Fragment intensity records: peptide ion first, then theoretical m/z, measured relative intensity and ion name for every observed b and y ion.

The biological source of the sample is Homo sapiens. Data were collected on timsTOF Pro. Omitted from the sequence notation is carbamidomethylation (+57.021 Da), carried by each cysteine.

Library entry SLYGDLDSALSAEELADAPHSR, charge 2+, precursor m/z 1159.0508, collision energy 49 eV
262.15[100] (y2)
364.19[69] (b3)
399.21[75] (y3)
496.26[49] (y4)
536.24[53] (b5)
567.30[73] (y5)
649.32[57] (b6)
682.33[36] (y6)
753.36[65] (y7)
764.35[77] (b7)
851.38[27] (b8)
866.45[44] (y8)
922.42[64] (b9)
995.49[10] (y9)
1035.50[44] (b10)
1124.53[39] (y10)
1195.57[46] (y11)
1282.60[26] (y12)
1395.69[24] (y13)

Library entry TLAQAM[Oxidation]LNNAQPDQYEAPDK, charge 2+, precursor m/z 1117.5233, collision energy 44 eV
359.19[75] (y3)
414.23[58] (b4)
430.23[100] (y4)
485.27[50] (b5)
559.27[62] (y5)
632.31[31] (b6)
722.34[12] (y6)
745.39[12] (b7)
850.39[67] (y7)
859.43[62] (b8)
965.42[23] (y8)
973.48[55] (b9)
1044.51[15] (b10)
1062.47[75] (y9)
1172.57[28] (b11)
1190.53[31] (y10)
1261.57[47] (y11)
1375.61[12] (y12)
1384.65[56] (b13)
1489.66[53] (y13)
1512.71[56] (b14)
1602.74[14] (y14)

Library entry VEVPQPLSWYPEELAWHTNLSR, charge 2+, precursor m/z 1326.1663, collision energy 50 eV
328.19[70] (b3)
425.24[70] (b4)
590.33[100] (y5)
984.50[38] (y8)
1036.55[81] (b9)
1296.66[71] (b11)
1452.72[16] (y12)

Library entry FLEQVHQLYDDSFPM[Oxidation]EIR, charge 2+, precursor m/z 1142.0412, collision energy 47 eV
288.20[82] (y2)
518.26[76] (b4)
617.33[34] (b5)
661.33[100] (y5)
754.39[57] (b6)
882.45[14] (b7)
895.43[37] (y7)
1158.59[33] (b9)
1273.62[38] (b10)
1529.69[50] (y12)

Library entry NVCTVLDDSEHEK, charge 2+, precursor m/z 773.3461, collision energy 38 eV
374.15[45] (b3)
413.21[100] (y3)
629.29[52] (y5)
687.35[80] (b6)
744.32[89] (y6)
859.34[70] (y7)
972.43[89] (y8)
1071.50[75] (y9)
1172.54[78] (y10)
1332.57[67] (y11)

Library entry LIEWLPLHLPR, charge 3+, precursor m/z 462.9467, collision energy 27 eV
272.17[94] (y2)
366.73[72] (y6++)
385.26[77] (y3)
423.27[83] (y7++)
522.31[35] (y4)
542.30[43] (b4)
580.83[57] (y9++)
635.40[15] (y5)
732.45[100] (y6)
845.54[46] (y7)

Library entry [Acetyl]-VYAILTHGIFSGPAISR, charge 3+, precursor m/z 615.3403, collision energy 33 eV
272.17[91] (y5++)
305.15[56] (b2)
376.19[71] (b3)
446.27[75] (y4)
449.25[61] (b8++)
474.27[72] (y9++)
489.27[31] (b4)
543.32[100] (y5)
571.31[51] (y11++)
579.32[40] (b10++)
600.35[49] (y6)
621.83[71] (y12++)
651.35[43] (b12++)
678.38[49] (y13++)
687.38[72] (y7)
703.40[60] (b6)
734.92[51] (y14++)
770.44[69] (y15++)
834.45[38] (y8)
835.45[42] (b16++)
851.97[26] (y16++)
897.48[43] (b8)
947.53[37] (y9)
1004.55[48] (y10)
1141.61[19] (y11)
1242.66[39] (y12)
1244.67[43] (b11)

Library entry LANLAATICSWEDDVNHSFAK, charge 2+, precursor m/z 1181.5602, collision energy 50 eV
299.17[50] (b3)
365.22[21] (y3)
412.26[52] (b4)
452.25[73] (y4)
483.29[100] (b5)
554.33[35] (b6)
589.31[34] (y5)
655.38[54] (b7)
703.35[52] (y6)
768.46[38] (b8)
802.42[9] (y7)
917.45[43] (y8)
928.49[18] (b9)
1015.52[34] (b10)
1032.47[37] (y9)
1161.52[10] (y10)
1347.60[19] (y11)
1434.63[30] (y12)
1594.66[17] (y13)

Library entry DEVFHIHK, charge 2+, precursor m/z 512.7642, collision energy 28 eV
245.08[68] (b2)
284.17[62] (y2)
344.15[45] (b3)
397.26[29] (y3)
491.21[35] (b4)
534.31[75] (y4)
628.27[100] (b5)
681.38[66] (y5)
741.36[26] (b6)
780.45[63] (y6)
878.42[40] (b7)

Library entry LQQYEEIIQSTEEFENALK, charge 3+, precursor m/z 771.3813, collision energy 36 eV
242.15[58] (b2)
260.20[47] (y2)
331.23[30] (y3)
370.21[43] (b3)
445.28[60] (y4)
490.24[38] (y8++)
533.27[42] (b4)
574.32[40] (y5)
584.28[52] (y10++)
648.31[63] (y11++)
662.31[100] (b5)
721.39[56] (y6)
791.36[71] (b6)
825.91[38] (y14++)
850.43[61] (y7)
904.44[52] (b7)
979.47[27] (y8)
1017.53[37] (b8)
1080.52[93] (y9)
1145.58[14] (b9)
1167.55[72] (y10)
1295.61[39] (y11)

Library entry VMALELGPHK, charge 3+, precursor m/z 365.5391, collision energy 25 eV
231.12[28] (b2)
284.17[32] (y2)
302.15[16] (b3)
381.22[69] (y3)
415.24[26] (b4)
438.25[69] (y4)
544.28[7] (b5)
551.33[47] (y5)
680.37[100] (y6)
793.46[25] (y7)
864.49[31] (y8)

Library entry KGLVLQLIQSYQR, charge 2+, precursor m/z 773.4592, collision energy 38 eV
299.21[45] (b3)
398.28[78] (b4)
466.24[32] (y3)
511.36[22] (b5)
553.27[26] (y4)
639.42[45] (b6)
681.33[100] (y5)
752.50[24] (b7)
794.42[55] (y6)
865.59[32] (b8)
907.50[17] (y7)
993.65[36] (b9)
1035.56[53] (y8)
1148.64[43] (y9)
1243.74[6] (b11)
1247.71[10] (y10)
1417.82[24] (y12)

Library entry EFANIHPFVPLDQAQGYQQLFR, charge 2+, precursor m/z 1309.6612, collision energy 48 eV
462.20[100] (b4)
563.33[18] (y4)
575.28[88] (b5)
712.34[95] (b6)
809.39[15] (b7)
854.45[77] (y6)
956.46[69] (b8)
1055.53[48] (b9)
1110.57[74] (y9)
1152.58[68] (b10)
1238.63[51] (y10)
1265.67[75] (b11)

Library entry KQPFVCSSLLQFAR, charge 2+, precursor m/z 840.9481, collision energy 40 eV
257.16[64] (b2)
354.21[89] (b3)
393.22[70] (y3)
521.28[59] (y4)
600.35[89] (b5)
747.45[55] (y6)
834.48[100] (y7)
921.52[32] (y8)
1081.55[82] (y9)
1180.61[30] (y10)
1327.68[45] (y11)
1424.74[56] (y12)